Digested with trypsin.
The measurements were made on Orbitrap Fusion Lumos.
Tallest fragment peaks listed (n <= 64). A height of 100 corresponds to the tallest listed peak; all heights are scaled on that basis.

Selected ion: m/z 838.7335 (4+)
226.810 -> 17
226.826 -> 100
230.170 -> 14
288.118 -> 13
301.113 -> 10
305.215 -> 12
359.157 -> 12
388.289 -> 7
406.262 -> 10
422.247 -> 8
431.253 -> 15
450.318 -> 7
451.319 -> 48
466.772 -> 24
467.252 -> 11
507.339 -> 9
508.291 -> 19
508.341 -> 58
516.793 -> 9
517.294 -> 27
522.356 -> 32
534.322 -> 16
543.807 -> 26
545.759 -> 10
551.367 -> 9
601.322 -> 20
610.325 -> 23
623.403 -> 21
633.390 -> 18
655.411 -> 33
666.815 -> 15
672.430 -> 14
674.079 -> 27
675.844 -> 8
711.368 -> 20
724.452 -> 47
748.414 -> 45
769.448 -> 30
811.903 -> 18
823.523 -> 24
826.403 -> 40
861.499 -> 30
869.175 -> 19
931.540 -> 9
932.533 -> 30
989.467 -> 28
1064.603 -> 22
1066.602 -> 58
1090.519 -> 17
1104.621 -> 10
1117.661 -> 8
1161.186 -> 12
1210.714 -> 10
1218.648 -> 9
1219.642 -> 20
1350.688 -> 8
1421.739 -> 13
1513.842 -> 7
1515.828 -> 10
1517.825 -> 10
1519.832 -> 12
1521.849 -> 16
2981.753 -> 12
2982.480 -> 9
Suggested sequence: [TMTpro]-TQVNNAVSVDEK[TMTpro]DIEAFK[TMTpro]K[TMTpro]
ID confidence: 0.99
Modifications: a TMTpro tag on the N-terminus, a TMTpro tag on K12, a TMTpro tag on K18 and a TMTpro tag on K19
Molecular formula: C124[13C]28H251N29[15N]8O45
Precursor error: -4.3 ppm
Explained intensity: 18%
Backbone bonds with an ion: 11 of 18
Precursor neutral mass: 3350.905 Da
Order not fixed by the main ion series: N5-A6, V9-D10, E11-D13, I14-E15, A16-K18
Annotated peaks: whole tag 305.215, b1 406.262, y1 451.319, y3-NH3(2+) 507.339, b2-NH3 517.294, b2 534.322, y4(2+) 551.367, b3 633.390, y6(2+) 672.430, y9(3+) 674.079, y15(3+) 869.175, y11(2+) 1117.661, y12(2+) 1161.186, y13(2+) 1210.714
Likely co-fragmented peptide: [TMTpro]-IADGSIATADMANSAVTTAK[TMTpro] [z=3] - y2 522.356, y3 623.403, y4 724.452, b5 748.414, y5 823.523, b6 861.499, b7 932.533, b9 1104.621, b10 1219.642, b11 1350.688